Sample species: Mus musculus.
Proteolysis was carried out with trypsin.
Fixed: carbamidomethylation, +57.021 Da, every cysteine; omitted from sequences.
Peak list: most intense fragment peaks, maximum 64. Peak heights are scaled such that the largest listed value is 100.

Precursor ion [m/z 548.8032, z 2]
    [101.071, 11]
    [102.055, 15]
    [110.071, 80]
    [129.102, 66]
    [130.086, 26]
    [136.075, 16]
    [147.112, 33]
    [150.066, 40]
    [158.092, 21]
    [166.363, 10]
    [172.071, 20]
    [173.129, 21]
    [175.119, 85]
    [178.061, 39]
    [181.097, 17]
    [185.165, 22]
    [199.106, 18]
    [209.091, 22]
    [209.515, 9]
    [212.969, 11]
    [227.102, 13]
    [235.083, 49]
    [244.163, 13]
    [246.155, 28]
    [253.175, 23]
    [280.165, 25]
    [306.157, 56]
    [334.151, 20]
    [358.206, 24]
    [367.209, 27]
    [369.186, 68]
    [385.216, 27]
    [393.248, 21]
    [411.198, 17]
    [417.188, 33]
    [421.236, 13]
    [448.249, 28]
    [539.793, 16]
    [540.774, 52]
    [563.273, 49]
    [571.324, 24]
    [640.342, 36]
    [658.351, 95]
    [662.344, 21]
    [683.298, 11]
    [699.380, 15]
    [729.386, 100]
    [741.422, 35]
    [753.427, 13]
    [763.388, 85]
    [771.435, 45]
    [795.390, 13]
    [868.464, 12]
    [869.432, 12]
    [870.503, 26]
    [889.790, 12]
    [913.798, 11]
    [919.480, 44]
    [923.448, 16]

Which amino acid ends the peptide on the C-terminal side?
K, that is, lysine.

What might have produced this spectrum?
EPVISSVHTK
Est. probability: 0.99

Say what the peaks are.
147.11 [y1], 385.22 [y3], 571.32 [y5], 658.35 [y6], 771.44 [y7], 870.50 [y8], 227.10 [b2], 129.10 [y1-H2O], 130.09 [y1-NH3], 367.21 [y3-H2O], 640.34 [y6-H2O], 753.43 [y7-H2O], 209.09 [b2-H2O], 102.06 [a1], 199.11 [a2], 539.79 [prec-H2O++], 411.20 [int(SSVH)], 110.07 [immonium H]